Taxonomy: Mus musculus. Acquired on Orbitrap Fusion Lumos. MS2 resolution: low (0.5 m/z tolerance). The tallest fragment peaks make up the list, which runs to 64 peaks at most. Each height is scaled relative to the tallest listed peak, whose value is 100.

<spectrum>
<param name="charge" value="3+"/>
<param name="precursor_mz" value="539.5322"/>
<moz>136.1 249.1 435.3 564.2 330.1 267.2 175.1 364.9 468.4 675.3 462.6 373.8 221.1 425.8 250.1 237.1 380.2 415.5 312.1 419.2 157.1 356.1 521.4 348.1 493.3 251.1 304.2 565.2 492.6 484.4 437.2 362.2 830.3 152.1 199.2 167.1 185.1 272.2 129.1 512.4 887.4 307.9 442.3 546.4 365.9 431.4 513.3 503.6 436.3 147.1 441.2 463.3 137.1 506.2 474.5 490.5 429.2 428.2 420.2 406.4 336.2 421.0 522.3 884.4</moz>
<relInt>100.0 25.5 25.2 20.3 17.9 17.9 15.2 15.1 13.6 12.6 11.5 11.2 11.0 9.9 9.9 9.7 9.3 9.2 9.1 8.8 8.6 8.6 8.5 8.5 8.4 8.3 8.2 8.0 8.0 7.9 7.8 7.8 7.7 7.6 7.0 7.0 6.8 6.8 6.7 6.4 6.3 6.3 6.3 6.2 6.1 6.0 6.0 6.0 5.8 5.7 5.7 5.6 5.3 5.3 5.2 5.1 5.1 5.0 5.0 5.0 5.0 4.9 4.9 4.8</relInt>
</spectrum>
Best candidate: EHLGPGS(ph)S(ph)QEMER
Chance of being right: 0.99
Runners-up: nothing close
Modified residues: phosphorylation on S7 and phosphorylation on S8
Molecular formula: C58H95N19O29P2S
Monoisotopic mass: 1615.5739 Da
Precursor error: +0.5 ppm
Share of listed intensity explained: 30%
Cleavages seen: 8 of 12
Protein match: Secretogranin-2 (Scg2, Q03517)
Protein's organism: Mus musculus
Measured neutral mass: 1615.575 Da
Assigned peaks: y1-H2O = 157.1 | y1 = 175.1 | b2-H2O = 249.1 | b2 = 267.2 | y2 = 304.2 | b3-H2O = 362.2 | b3 = 380.2 | b4-H2O = 419.2 | y3 = 435.3 | y3 M+1 = 436.3 | b4 = 437.2 | b8++ = 463.3 | y8-H3PO4++ = 493.3 | y4 = 564.2 | y4 M+1 = 565.2 | y5-NH3 = 675.3